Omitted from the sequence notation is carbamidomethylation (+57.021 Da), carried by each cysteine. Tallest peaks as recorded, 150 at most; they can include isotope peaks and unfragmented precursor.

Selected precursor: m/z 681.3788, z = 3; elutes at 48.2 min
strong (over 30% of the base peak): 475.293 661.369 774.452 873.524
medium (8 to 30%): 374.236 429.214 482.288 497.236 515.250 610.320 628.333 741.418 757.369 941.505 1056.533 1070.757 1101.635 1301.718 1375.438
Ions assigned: y4 = 374.236, y5 +T = 475.293, y6 +W = 661.369, y7 +L = 774.452, y8 +V = 873.524, y10 +DI = 1101.635, y12 +EA = 1301.718, b5 = 515.250, b6 +I = 628.333, b7 +I = 741.418, b9 +EA = 941.505, b10 +D = 1056.533, b5-H2O = 497.236, b6-H2O = 610.320
Likeliest peptide: GLESQIIEADIVLWTVGAK (near certain, 99%)
Modifications: none
Formula: C93H152N22O29
Error: +2.5 ppm
Cleavages seen: 10 of 18
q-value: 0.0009
Observed mass: 2041.115 Da
Order not fixed by the main ion series: G1-Q5, E8-A9, V16-K19

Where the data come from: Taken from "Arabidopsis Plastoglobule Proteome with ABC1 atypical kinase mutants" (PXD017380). Sample origin: Arabidopsis thaliana. Experimental condition: strain: Col-0; time: 2.5 weeks growth; medium: soil, 16 hour photoperiod. The protein sample was treated with trypsin for digestion. The instrument in this experiment was Q Exactive.